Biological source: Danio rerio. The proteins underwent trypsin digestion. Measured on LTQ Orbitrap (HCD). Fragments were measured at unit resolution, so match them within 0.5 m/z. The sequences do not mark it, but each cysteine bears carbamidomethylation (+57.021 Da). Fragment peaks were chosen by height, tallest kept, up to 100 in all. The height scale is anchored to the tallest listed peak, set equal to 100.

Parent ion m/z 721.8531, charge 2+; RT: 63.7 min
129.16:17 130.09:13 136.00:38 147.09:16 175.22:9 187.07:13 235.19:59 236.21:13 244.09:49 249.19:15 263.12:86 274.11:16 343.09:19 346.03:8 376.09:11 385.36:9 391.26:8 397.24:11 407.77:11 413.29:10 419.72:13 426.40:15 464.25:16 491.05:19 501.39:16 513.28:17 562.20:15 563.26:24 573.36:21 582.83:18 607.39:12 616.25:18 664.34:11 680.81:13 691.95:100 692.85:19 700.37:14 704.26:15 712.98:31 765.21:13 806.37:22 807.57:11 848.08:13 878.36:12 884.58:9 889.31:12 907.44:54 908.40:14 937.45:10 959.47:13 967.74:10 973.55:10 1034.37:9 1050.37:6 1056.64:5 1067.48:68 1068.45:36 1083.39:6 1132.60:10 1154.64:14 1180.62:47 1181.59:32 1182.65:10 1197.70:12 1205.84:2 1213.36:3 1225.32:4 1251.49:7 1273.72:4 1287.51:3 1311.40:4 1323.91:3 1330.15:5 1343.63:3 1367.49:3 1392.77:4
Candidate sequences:
* VYLCTGADGYVPK	0.99
Modified residues: only the fixed ones
Calculated monoisotopic mass: 1441.6912 Da
Mass error: +0.3 ppm
Bond coverage: 11 of 12
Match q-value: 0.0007
Organism: Danio rerio
Residues the ladder does not order: G6-A7
Peaks accounted for:
| m/z | ion |
|---|---|
| 263.12 | b2 |
| 1067.48 | y10 |
| 235.19 | a2 |
| 907.44 | y9 |
| 244.09 | y2 |
| 1180.62 | y11 |
| 136.00 | imm Y |
| 1068.45 | y10 isotope |
| 1181.59 | y11 isotope |
| 712.98 | prec-H2O++ |
| 563.26 | y5 |
| 806.37 | y8 |
| 343.09 | y3 |
| 129.16 | y1-H2O |
| 147.09 | y1 |
| 908.40 | y9 isotope |
| 765.21 | b7 |
| 376.09 | b3 |
| 937.45 | b9 |
| 1050.37 | y10-NH3 |
| 1083.39 | b10-NH3 |
| 1343.63 | y12 |